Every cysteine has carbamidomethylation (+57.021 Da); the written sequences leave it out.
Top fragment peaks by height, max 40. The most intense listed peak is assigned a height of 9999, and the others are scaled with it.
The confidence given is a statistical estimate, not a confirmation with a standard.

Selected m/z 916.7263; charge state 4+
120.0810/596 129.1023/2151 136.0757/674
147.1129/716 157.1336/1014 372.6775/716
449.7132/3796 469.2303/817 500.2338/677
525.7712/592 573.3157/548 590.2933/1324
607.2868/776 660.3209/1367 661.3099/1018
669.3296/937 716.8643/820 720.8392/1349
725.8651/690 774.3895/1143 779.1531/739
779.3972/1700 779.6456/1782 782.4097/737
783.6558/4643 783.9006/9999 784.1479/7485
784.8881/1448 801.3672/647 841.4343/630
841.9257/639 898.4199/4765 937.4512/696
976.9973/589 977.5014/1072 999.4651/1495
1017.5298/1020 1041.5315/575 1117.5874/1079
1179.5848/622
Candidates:
* AAVYKALSDHHIYLEGTLLKPNMVTPGHACTQK	90%
Calculated mass: 3662.8701 Da; Mass error: +1.6 ppm; Protein: Fructose-bisphosphate aldolase A (ALDOA, P04075); Position in protein: 211-243; Observed mass: 3662.876 Da; Order not shown by the fragments: A1-L14, G16-L18, P21-V24, A29-Q32
Annotated peaks:
y1 147.1129
y5 607.2868
y6++ 372.6775
y7 801.3672
y8 898.4199
y8++ 449.7132
y9 999.4651
y9++ 500.2338
y13++ 720.8392
y14++ 784.8881
y15++ 841.4343
y18++ 976.9973
y19++ 1041.5315
y1-H2O 129.1023
immonium Y 136.0757
y18++ M+1 977.5014

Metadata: Sample from Homo sapiens. Sample details: material: cell line; strain: PEO1. Which fragmentation method? HCD.